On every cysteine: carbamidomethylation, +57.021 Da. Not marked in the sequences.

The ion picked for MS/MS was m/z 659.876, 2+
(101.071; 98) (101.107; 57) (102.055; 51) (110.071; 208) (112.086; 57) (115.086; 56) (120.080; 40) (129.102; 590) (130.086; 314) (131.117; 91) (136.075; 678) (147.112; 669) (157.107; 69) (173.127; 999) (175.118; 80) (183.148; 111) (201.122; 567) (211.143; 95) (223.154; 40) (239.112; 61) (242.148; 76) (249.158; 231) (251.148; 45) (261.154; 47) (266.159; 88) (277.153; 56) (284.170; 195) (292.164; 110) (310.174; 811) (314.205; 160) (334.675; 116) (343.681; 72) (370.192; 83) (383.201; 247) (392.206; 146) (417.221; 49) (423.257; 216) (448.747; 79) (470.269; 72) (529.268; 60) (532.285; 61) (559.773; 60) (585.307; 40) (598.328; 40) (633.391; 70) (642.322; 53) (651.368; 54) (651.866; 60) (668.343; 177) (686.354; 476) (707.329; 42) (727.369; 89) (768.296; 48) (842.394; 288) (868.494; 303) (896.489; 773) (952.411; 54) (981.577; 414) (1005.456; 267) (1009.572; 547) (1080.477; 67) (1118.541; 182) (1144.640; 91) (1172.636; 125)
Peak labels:
- y1 +K, 147.11
- y2 +Y, 310.17
- y3 +I, 423.26
- y5 +PI, 633.39
- b6, 585.31
- b7 +T, 686.35
- b7^2, 343.68
- b8^2 +P, 392.21
- b9 +I, 896.49
- b9^2, 448.75
- b10 +I, 1009.57
- b11 +Y, 1172.64
- y1-H2O, 129.10
- y1-NH3, 130.09
- y2-H2O, 292.16
- b7-H2O, 668.34
- b7-H2O^2, 334.68
- b8-H2O^2, 383.20
- a9, 868.49
- a10, 981.58
- a11, 1144.64
- int. PI-CO, 183.15
- int. PI, 211.14
- int. IY-CO, 249.16
- int. IY, 277.15
- imm(Q), 101.07
- imm(K), 101.11
- imm(R-NH3), 112.09
- imm(Y), 136.08
Leading candidate: RQVGSGTPIIYK
Est. probability: 99%
Modified residues: none; Elemental formula: C59H99N17O17; Share of listed intensity explained: 63%; Backbone bonds with an ion: 6 of 11; Protein: Lamin A (LMNA, A0A671W445); Location: 497-508; Taxon: Sparus aurata; Order not shown by the fragments: R1-G6
Likely co-fragmented peptide: SILYDEQSVHK, 2+, precursor 659.84. Ions: b2 201.12, y2 284.17, b3 314.21, y4 470.27, y5 598.33, y6 727.37, y7 842.39, y8 1005.46, y9 1118.54

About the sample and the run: The sample was prepared from Sparus aurata. Conditions of this sample: material: skin mucus; treatment: hypoxia. The digest was prepared with trypsin. The instrument was Q Exactive.